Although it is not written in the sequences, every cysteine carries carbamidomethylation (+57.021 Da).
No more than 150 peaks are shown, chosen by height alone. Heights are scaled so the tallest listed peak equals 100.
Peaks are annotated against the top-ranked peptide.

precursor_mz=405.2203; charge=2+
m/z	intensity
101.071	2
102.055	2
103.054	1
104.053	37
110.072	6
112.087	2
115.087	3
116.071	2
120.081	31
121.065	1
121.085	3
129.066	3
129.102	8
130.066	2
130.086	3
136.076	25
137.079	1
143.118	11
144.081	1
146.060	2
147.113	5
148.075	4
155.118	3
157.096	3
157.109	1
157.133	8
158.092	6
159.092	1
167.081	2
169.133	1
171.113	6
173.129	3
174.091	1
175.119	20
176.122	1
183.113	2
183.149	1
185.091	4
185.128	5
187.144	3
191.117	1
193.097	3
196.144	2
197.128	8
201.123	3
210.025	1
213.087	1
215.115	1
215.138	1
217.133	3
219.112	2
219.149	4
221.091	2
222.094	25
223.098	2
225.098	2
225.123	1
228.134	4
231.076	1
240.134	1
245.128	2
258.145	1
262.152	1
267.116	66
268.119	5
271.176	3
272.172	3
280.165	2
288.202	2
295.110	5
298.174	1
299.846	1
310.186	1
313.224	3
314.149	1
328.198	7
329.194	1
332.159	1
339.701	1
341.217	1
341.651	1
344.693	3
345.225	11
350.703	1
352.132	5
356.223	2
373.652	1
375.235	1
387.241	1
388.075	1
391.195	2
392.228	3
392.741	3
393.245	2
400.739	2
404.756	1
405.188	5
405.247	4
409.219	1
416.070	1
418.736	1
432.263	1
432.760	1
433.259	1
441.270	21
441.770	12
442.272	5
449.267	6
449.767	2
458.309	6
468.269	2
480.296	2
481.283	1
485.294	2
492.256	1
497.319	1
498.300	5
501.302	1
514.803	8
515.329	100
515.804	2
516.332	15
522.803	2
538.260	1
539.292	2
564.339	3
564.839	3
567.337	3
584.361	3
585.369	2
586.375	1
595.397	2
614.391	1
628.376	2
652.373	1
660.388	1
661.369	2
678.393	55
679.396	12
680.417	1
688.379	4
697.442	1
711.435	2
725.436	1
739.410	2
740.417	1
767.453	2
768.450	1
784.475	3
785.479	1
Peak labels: 175.119 y1 | 288.202 y2 | 345.225 y3 | 458.309 y4 | 515.329 y5 | 678.393 y6 | 339.701 y6^2+ | 295.110 b2 | 352.132 b3 | 157.109 y1-H2O | 158.092 y1-NH3 | 271.176 y2-NH3 | 328.198 y3-NH3 | 498.300 y5-NH3 | 661.369 y6-NH3 | 267.116 a2 | 143.118 int GL-CO | 171.113 int GL | 193.097 int YG-CO | 221.091 int YG | 228.134 int GLG | 341.217 int GLGL | 391.195 int YGLG | 104.053 immonium M | 112.087 immonium R-NH3 | 136.076 immonium Y | 137.079 immonium Y isotope | 176.122 y1 isotope | 268.119 a2 isotope | 516.332 y5 isotope | 679.396 y6 isotope
Sequence: MYGLGLR
P(correct): 99%
Elemental formula: C36H60N10O9S
Error: -0.6 ppm
Matched intensity: 55%
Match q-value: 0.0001
Precursor neutral mass: 808.426 Da
Residues whose order the peaks leave open: none

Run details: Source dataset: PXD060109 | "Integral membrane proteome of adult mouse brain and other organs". Sample from Mus musculus. Experimental condition: genotype: wild type; material: skeletal muscle; extract: integral membrane fraction (carbonate-extracted); time: adult. The peptides come from proteins digested with trypsin.